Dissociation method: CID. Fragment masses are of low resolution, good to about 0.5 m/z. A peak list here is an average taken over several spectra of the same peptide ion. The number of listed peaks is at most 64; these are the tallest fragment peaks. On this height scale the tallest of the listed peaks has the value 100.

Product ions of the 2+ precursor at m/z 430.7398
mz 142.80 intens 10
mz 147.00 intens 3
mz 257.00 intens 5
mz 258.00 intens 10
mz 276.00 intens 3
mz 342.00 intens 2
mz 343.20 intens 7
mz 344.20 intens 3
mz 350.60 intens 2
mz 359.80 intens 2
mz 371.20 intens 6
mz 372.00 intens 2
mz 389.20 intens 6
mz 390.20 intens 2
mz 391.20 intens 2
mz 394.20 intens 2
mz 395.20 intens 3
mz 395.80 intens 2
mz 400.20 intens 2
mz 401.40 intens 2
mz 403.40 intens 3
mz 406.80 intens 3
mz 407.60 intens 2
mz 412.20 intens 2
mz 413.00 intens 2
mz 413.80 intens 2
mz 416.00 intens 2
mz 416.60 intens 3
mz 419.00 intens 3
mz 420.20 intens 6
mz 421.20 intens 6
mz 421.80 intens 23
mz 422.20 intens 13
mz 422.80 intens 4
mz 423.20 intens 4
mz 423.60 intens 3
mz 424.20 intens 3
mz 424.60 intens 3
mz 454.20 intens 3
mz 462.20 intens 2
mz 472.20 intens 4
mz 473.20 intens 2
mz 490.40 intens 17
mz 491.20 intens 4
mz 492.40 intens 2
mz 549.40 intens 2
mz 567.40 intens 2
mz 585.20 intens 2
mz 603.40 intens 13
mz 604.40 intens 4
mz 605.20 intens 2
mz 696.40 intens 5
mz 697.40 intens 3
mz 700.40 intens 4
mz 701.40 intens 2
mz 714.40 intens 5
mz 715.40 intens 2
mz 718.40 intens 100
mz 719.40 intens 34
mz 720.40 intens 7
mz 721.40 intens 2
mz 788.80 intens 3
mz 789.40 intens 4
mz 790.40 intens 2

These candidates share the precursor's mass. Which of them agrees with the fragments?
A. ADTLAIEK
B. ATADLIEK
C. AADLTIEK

C, sequence AADLTIEK.

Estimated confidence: 0.99
Fragment matches:
147.00	y1
258.00	b3
343.20	a4
389.20	y3
390.20	y3 M+1
421.80	parent-H2O 2+
454.20	b5-H2O
472.20	b5
490.40	y4
491.20	y4 M+1
603.40	y5
604.40	y5 M+1
696.40	b7-H2O
697.40	b7-H2O M+1
700.40	y6-H2O
714.40	b7
715.40	b7 M+1
718.40	y6
719.40	y6 M+1
789.40	y7
790.40	y7 M+1